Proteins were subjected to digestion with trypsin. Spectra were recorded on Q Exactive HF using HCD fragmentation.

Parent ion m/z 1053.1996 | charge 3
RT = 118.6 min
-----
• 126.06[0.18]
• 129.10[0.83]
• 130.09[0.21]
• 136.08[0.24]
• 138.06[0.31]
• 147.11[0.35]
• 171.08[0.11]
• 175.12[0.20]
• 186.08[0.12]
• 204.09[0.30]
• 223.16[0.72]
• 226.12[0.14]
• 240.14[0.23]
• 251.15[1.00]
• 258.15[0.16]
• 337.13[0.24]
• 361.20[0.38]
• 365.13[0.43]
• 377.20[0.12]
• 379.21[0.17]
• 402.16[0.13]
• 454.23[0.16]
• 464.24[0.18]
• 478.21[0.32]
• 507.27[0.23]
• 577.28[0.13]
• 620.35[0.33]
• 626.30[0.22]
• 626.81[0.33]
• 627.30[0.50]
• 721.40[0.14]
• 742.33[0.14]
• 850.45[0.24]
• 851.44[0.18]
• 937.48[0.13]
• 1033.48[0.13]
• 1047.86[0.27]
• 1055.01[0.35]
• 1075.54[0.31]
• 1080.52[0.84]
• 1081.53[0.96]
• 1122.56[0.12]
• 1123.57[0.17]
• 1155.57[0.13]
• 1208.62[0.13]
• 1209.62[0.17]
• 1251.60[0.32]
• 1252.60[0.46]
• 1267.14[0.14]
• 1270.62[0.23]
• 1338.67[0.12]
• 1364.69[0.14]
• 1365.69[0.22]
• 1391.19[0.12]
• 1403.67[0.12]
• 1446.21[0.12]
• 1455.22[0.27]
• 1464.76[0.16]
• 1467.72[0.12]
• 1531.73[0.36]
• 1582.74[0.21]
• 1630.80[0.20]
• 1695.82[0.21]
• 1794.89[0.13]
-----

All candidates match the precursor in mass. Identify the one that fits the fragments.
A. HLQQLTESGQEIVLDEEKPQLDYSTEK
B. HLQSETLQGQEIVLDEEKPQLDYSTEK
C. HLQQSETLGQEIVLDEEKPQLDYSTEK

Answer: A

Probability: 0.99
What each peak is: 129.10 -> y1-H2O, 130.09 -> y1-NH3, 136.08 -> imm. Y, 147.11 -> y1, 223.16 -> a2, 226.12 -> int(PQ), 251.15 -> b2, 258.15 -> y2-H2O, 377.20 -> y3, 379.21 -> b3, 402.16 -> int(ESGQ), 454.23 -> int(PQLD), 464.24 -> y4, 507.27 -> b4, 620.35 -> b5, 626.30 -> b11++, 626.81 -> b11++ M+1, 627.30 -> y5, 721.40 -> b6, 742.33 -> y6, 850.45 -> b7, 937.48 -> b8, 1080.52 -> y9, 1081.53 -> y9 M+1, 1122.56 -> b10, 1208.62 -> y10, 1209.62 -> y10 M+1, 1251.60 -> b11, 1252.60 -> b11 M+1, 1338.67 -> b23-H2O++, 1364.69 -> b12, 1365.69 -> b12 M+1, 1391.19 -> b24++